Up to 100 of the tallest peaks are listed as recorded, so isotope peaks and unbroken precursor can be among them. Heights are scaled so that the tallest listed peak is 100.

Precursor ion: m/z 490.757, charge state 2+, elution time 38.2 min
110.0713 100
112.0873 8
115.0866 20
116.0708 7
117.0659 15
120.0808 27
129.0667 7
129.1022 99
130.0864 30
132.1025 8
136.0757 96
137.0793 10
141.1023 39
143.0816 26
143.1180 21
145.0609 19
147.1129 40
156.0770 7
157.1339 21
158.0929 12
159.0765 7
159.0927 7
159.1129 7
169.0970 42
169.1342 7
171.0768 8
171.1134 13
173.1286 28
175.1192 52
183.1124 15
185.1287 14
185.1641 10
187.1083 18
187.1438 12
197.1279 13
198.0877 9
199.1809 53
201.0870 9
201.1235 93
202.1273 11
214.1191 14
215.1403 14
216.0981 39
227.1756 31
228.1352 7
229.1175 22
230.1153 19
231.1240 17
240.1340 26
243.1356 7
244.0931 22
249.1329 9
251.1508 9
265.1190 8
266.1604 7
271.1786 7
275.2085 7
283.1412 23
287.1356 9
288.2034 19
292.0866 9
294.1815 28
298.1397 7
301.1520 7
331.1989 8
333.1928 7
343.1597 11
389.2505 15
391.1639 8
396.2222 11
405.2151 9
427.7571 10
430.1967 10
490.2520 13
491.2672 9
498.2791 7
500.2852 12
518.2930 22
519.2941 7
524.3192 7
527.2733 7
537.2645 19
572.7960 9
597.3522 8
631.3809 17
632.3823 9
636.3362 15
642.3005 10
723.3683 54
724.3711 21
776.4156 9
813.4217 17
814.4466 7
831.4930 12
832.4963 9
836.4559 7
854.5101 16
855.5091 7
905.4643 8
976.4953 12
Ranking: {"GSLSVNEFK": "99%"}
PTMs: none | Molecular formula: C43H69N11O15 | Intensity explained: 22% | Cleavages seen: 6 of 8 | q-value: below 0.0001 | Source protein: Protein S100-A13 (S100A13, G1SI83) | Organism: Oryctolagus cuniculus
Interpreted peaks: 117.0659 = a2, 120.0808 = immonium F, 129.1022 = y1-H2O, 130.0864 = y1-NH3, 145.0609 = b2, 147.1129 = y1, 240.1340 = b3-H2O, 294.1815 = y2, 405.2151 = y3-H2O, 537.2645 = y4, 636.3362 = y5, 723.3683 = y6, 724.3711 = y6 iso1, 836.4559 = y7

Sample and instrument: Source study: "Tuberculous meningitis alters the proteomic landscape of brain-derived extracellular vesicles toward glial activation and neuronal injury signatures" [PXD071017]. Sample species: Oryctolagus cuniculus. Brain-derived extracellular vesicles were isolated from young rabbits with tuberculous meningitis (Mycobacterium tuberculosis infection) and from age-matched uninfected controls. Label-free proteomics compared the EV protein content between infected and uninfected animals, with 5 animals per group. Proteolytic enzyme: trypsin. MS/MS acquired on Orbitrap Exploris 240.